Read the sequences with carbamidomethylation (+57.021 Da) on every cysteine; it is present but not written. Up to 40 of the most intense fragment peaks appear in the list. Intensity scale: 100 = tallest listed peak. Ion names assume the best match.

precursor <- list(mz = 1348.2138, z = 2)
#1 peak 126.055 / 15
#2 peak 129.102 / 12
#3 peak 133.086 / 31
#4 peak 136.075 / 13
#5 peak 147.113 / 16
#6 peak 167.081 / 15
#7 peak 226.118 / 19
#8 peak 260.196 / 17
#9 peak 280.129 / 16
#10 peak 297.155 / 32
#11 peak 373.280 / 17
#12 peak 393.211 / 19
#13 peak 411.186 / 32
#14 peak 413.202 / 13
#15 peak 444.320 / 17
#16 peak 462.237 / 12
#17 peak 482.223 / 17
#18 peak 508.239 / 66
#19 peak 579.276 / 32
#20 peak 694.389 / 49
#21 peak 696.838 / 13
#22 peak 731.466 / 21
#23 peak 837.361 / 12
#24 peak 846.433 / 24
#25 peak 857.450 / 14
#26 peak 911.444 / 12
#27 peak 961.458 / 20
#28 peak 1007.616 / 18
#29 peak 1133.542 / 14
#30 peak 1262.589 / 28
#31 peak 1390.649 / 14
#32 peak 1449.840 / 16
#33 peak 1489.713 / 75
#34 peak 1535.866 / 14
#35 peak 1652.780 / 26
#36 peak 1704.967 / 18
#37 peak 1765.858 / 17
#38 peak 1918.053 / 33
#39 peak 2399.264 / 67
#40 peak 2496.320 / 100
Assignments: 147.113 y(1) +K, 260.196 y(2) +L, 373.280 y(3) +L, 444.320 y(4) +A, 731.466 y(7) +SSL, 1007.616 y(9) +YI, 1535.866 y(14), 1918.053 y(18), 2399.264 y(23), 2496.320 y(24) +P, 297.155 b(3) +QAP, 129.102 y(1)-H2O, 280.129 b(3)-NH3, 393.211 int. PPPT, 411.186 int. PPTD, 482.223 int. PPTDA, 508.239 int. PPPTD, 579.276 int. PPPTDA, 136.075 imm(Y)
Best match: QAPPPTDAPAVDTAEQVYISSLALLK, 90%
Mods: none | Formula: C121H195N29O40 | Calculated mass: 2694.4116 Da | Share of listed intensity explained: 55% | Backbone bonds with an ion: 10 of 25 | From protein: 26S proteasome non-ATPase regulatory subunit 14 (LOC118281829, A0A2H1VXS1) | Taxon: Spodoptera frugiperda | Observed mass: 2694.413 Da | Peptide ends: one end was not made by the enzyme | Residues whose order the peaks leave open: Q1-A2, P4-A8, P9-D12, T13-V17, Y18-I19, S20-L22

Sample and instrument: The study's record names Spodoptera frugiperda and Trichoplusia ni. Sample details: strain: Sf21; material: cells; extract: tryptic peptides, high pH reversed-phase prefractionated; method: MaxQuant Andromeda peak list, HCD FTMS. Protein digestion was performed with trypsin. Processing: isotope clusters collapsed and converted to charge 1; other peaks left as measured.